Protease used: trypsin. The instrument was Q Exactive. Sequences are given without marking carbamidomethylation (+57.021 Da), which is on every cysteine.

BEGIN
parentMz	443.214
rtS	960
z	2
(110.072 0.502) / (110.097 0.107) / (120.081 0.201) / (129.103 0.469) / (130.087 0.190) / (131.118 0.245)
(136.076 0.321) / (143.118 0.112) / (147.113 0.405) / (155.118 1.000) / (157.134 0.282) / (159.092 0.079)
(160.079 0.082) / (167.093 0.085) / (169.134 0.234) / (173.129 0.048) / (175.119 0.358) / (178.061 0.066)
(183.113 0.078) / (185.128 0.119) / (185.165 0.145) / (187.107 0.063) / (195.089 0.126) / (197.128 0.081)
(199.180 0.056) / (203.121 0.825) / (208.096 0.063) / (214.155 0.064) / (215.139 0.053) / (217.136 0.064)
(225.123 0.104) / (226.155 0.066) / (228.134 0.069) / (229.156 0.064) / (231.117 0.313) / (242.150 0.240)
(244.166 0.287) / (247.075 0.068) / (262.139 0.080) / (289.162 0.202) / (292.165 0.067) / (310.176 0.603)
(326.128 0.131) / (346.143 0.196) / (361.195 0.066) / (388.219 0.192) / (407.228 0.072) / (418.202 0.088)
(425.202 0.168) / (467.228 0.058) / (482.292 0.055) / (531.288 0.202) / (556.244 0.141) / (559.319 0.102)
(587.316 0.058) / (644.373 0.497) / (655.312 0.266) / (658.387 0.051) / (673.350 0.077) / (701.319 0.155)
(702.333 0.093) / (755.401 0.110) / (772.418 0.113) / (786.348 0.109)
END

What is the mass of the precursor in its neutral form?
From (m/z − 1.00728) × 2 we get 884.413 Da.

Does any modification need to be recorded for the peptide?
No, nothing to report.

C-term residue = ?
Residue: lysine (K).

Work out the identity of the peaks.
129.103 -> y1-H2O, 130.087 -> y1-NH3, 136.076 -> Y immonium, 147.113 -> y1, 203.121 -> a2, 231.117 -> b2, 292.165 -> y2-H2O, 310.176 -> y2, 346.143 -> internal VMD, 425.202 -> y3, 556.244 -> y4, 655.312 -> y5, 786.348 -> y6

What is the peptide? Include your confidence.
- VMVMDYK (prob. 99%)

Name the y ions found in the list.
y1, y2, y3, y4, y5 and y6.